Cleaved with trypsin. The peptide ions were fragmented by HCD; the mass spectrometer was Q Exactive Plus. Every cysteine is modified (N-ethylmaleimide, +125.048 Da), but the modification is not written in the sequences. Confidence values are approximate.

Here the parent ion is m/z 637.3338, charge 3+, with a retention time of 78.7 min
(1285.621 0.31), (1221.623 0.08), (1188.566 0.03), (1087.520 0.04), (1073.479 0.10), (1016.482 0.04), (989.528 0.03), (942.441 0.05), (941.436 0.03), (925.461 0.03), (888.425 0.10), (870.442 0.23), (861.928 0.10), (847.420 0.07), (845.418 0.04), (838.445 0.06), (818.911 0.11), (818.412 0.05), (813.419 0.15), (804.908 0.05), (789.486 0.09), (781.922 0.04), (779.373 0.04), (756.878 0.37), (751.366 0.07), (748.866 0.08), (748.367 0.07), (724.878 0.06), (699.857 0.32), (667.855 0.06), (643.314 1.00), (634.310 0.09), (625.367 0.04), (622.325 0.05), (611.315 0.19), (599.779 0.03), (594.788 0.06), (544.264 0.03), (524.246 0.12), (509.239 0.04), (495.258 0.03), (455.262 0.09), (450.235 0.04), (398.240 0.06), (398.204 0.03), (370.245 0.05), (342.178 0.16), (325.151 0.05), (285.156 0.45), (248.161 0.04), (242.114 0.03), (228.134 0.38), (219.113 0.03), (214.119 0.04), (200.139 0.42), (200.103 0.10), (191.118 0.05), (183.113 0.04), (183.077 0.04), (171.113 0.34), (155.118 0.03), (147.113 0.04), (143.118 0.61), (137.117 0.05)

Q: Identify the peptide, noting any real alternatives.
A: AVNLNLPTAQHELNM(+15.99)TK - almost certain, 99%

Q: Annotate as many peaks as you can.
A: 147.113 = y1, 248.161 = y2, 509.239 = y4, 622.325 = y5, 751.366 = y6, 888.425 = y7, 1016.482 = y8, 1087.520 = y9, 544.264 = y9++, 1188.566 = y10, 594.788 = y10++, 1285.621 = y11, 643.314 = y11++, 699.857 = y12++, 756.878 = y13++, 813.419 = y14++, 870.442 = y15++, 171.113 = b2, 285.156 = b3, 398.240 = b4, 625.367 = b6, 1221.623 = y11-CH4SO, 611.315 = y11-CH4SO++, 634.310 = y11-H2O++, 667.855 = y12-CH4SO++, 724.878 = y13-CH4SO++, 748.367 = y13-NH3++, 804.908 = y14-NH3++, 838.445 = y15-CH4SO++, 861.928 = y15-NH3++, 495.258 = b5-NH3, 143.118 = a2, 370.245 = a4, 200.103 = internal-AQ, 200.139 = internal-NL-CO, 214.119 = internal-VN, 228.134 = internal-NL, 342.178 = internal-NLN, 398.204 = internal-PTAQ, 455.262 = internal-NLNL, 748.866 = y13-NH3++ M+1

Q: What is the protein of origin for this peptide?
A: Very long-chain specific acyl-CoA dehydrogenase, mitochondrial (CG7461-RB, C9QPI7), residues 577 to 593 (not unique: other genes encoding it, 1).

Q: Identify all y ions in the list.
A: y1, y2, y4, y5, y6, y7, y8, y9, y10, y11, y12, y13, y14 and y15.

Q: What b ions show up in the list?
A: b2, b3, b4 and b6.